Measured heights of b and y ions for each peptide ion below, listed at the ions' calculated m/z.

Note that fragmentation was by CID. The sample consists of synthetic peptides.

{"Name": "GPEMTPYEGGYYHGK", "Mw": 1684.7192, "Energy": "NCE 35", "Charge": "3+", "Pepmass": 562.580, "x": [171.100,204.134,252.632,284.124,334.164,341.193,362.674,391.185,415.165,455.706,504.257,516.212,537.238,585.764,613.265,636.288,667.320,701.808,724.341,741.803,766.330,770.314,776.328,781.363,905.371,910.405,962.392,1019.414,1073.469,1170.521,1182.477,1271.569,1345.541], "ab": [1,2,1,23,2,4,5,19,11,6,9,17,10,71,3,74,4,100,7,3,99,2,3,25,3,8,1,1,2,5,1,1,1], "label": ["y3(2+)","y2","y4(2+)","b3","y5(2+)","y3","y6(2+)","y7(2+)","b4","y8(2+)","y4","b5","y9(2+)","y10(2+)","b6","y11(2+)","y5","y12(2+)","y6","b13(2+)","y13(2+)","b14(2+)","b7","y7","b8","y8","b9","b10","y9","y10","b11","y11","b12"]}

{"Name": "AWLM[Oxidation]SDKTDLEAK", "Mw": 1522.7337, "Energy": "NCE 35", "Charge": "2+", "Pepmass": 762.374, "x": [218.150,258.124,347.193,371.208,460.240,460.277,475.226,518.243,575.304,577.274,589.282,605.275,633.816,653.803,676.351,689.321,720.302,726.856,804.446,848.397,919.473,949.445,1006.505,1064.472,1153.541,1177.556,1266.625,1306.598,1377.635], "ab": [3,21,5,10,30,30,4,14,11,19,10,7,100,21,20,39,28,60,33,5,24,3,41,39,17,15,16,43,14], "label": ["y2","b2","y3","b3","y8(2+)","y4","b8(2+)","b4","y5","y10(2+)","b10(2+)","b5","y11(2+)","b11(2+)","y6","b12(2+)","b6","y12(2+)","y7","b7","y8","b8","y9","b9","y10","b10","y11","b11","b12"]}

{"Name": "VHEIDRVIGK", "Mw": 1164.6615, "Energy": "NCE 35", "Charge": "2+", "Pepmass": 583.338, "x": [204.134,237.135,317.218,344.211,366.177,375.698,416.287,425.233,465.274,479.261,481.775,510.285,533.804,572.388,594.288,687.415,750.389,800.499,849.458,929.541,962.542,1019.563,1066.600], "ab": [11,53,9,1,31,5,4,13,3,6,14,13,83,32,19,15,5,39,18,100,42,12,1], "label": ["y2","b2","y3","y6(2+)","b3","b6(2+)","y4","b7(2+)","y8(2+)","b4","b8(2+)","b9(2+)","y9(2+)","y5","b5","y6","b6","y7","b7","y8","b8","b9","y9"]}

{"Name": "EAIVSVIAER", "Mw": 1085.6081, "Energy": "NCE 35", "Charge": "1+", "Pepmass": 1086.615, "x": [304.162,314.171,375.199,413.239,488.283,500.271,587.351,599.340,674.383,712.424,773.452,783.461,886.536,912.504,957.573], "ab": [1,3,4,6,9,9,7,13,10,6,7,4,9,1,100], "label": ["y2","b3","y3","b4","y4","b5","y5","b6","y6","b7","y7","b8","y8","b9","y9"]}

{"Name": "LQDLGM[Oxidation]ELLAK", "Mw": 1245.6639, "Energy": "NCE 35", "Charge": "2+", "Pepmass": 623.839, "x": [218.150,242.150,287.184,331.234,357.177,360.702,389.212,444.318,470.261,503.268,527.282,567.297,573.361,674.318,720.396,777.417,803.360,890.502,916.444,1005.529,1029.529,1100.566,1133.587], "ab": [5,21,1,7,21,1,1,4,8,1,5,13,4,2,5,46,2,23,6,100,8,6,1], "label": ["y2","b2","y5(2+)","y3","b3","y6(2+)","y7(2+)","y4","b4","y9(2+)","b5","y10(2+)","y5","b6","y6","y7","b7","y8","b8","y9","b9","b10","y10"]}

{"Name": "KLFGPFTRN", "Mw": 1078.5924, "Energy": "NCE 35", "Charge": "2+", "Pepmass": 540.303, "x": [242.186,269.143,272.168,289.162,317.669,346.180,389.255,390.210,396.226,419.714,446.276,474.277,476.256,537.278,634.331,690.397,691.352,791.445,838.421,947.546,951.505], "ab": [10,1,1,1,3,2,11,6,1,4,10,19,4,1,27,2,44,2,100,1,47], "label": ["b2","y4(2+)","b5(2+)","y2","y5(2+)","y6(2+)","b3","y3","b7(2+)","y7(2+)","b4","b8(2+)","y8(2+)","y4","y5","b6","y6","b7","y7","b8","y8"]}

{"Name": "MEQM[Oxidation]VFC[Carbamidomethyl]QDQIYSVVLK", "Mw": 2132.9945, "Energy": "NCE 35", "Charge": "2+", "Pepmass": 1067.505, "x": [359.265,389.149,458.334,475.289,536.184,545.366,596.832,635.253,708.429,750.382,782.321,821.513,873.434,937.463,942.352,949.572,1001.984,1070.410,1185.437,1192.657,1313.496,1352.688,1426.580,1499.756,1589.643,1598.825,1676.675,1745.860,1775.744,1873.919,1874.812], "ab": [19,3,8,1,11,25,1,27,39,5,24,16,6,30,13,21,6,1,9,21,8,82,26,100,17,22,3,6,13,1,7], "label": ["y3","b3","y4","y8(2+)","b4","y5","y10(2+)","b5","y6","y12(2+)","b6","y7","y14(2+)","y15(2+)","b7","y8","y16(2+)","b8","b9","y10","b10","y11","b11","y12","b12","y13","b13","y14","b14","y15","b15"]}

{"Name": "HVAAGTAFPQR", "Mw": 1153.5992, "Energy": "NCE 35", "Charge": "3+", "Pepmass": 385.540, "x": [152.092,175.119,190.108,200.619,218.619,237.135,269.143,274.153,303.178,304.661,308.172,309.672,360.195,378.195,379.209,388.706,400.230,424.225,426.722,436.230,459.743,490.751,509.277,537.278,547.299,608.315,618.336,719.383,755.383,776.405], "ab": [1,3,1,33,1,1,2,20,3,20,10,5,1,3,5,1,100,1,1,1,1,1,1,6,27,46,2,1,3,1], "label": ["y2(2+)","y1","b4(2+)","y3(2+)","b5(2+)","b2","b6(2+)","y4(2+)","y2","b7(2+)","b3","y5(2+)","y6(2+)","b8(2+)","b4","y7(2+)","y3","y8(2+)","b9(2+)","b5","y9(2+)","b10(2+)","y10(2+)","b6","y4","b7","y5","y6","b8","y7"]}

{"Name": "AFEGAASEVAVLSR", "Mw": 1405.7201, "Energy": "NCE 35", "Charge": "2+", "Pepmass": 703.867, "x": [219.113,262.151,348.155,375.235,387.229,405.177,466.264,474.303,476.214,530.293,545.341,547.251,594.815,634.283,644.409,668.349,763.326,773.452,860.484,862.394,931.521,933.431,1002.558,1032.500,1059.579,1145.584,1188.622,1232.616], "ab": [6,30,7,81,4,6,1,100,23,4,68,38,44,15,52,7,21,39,100,38,89,64,13,62,42,37,12,15], "label": ["b2","y2","b3","y3","y7(2+)","b4","y9(2+)","y4","b5","y11(2+)","y5","b6","y12(2+)","b7","y6","y13(2+)","b8","y7","y8","b9","y9","b10","y10","b11","y11","b12","y12","b13"]}

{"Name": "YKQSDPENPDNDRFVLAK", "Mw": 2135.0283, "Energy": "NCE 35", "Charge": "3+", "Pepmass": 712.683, "x": [218.150,254.132,292.166,331.234,360.172,367.240,420.224,424.693,430.302,481.714,481.775,507.256,530.241,539.288,577.371,587.754,587.814,622.283,644.776,644.836,702.289,719.336,733.472,757.884,815.397,848.378,848.499,858.913,903.408,922.942,959.950,962.421,962.542,986.990,995.469,1077.569,1174.501,1174.621,1288.544,1288.664,1403.571,1514.760], "ab": [1,1,9,2,1,1,8,71,1,4,4,1,1,1,1,5,5,23,9,9,1,1,2,100,10,2,2,31,2,54,4,4,4,2,8,1,5,5,1,1,1,1], "label": ["y2","b4(2+)","b2","y3","b6(2+)","y6(2+)","b3","b7(2+)","y4","b8(2+)","y8(2+)","b4","b9(2+)","y9(2+)","y5","b10(2+)","y10(2+)","b5","b11(2+)","y11(2+)","b12(2+)","b6","y6","y13(2+)","y14(2+)","b7","y7","y15(2+)","b15(2+)","y16(2+)","b16(2+)","b8","y8","y17(2+)","b17(2+)","y9","b10","y10","b11","y11","b12","y13"]}